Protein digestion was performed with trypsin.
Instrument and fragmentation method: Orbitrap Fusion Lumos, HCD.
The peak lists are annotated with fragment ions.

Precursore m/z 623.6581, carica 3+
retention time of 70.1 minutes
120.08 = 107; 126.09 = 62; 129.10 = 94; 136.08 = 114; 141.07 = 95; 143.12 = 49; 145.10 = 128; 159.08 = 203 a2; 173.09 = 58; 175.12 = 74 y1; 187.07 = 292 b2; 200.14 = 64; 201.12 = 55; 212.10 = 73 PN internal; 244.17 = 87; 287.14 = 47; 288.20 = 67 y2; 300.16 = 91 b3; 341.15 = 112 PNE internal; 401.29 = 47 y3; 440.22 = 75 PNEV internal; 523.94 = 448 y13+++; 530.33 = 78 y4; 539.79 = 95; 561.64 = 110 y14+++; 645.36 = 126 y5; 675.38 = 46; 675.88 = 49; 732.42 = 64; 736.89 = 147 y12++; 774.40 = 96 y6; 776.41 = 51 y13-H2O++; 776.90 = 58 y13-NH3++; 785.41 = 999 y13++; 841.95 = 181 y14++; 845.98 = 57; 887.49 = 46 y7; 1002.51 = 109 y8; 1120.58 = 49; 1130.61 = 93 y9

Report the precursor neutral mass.
It comes to 1867.952 Da, via (m/z − 1.00728) × 3.

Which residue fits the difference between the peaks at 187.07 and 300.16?
Between the peaks lies a gap of 113.09, matching leucine or isoleucine (L/I), for which the residue mass is 113.08.

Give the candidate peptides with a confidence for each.
GELPNEVKDLEDEIIR
Match confidence: very high, 99%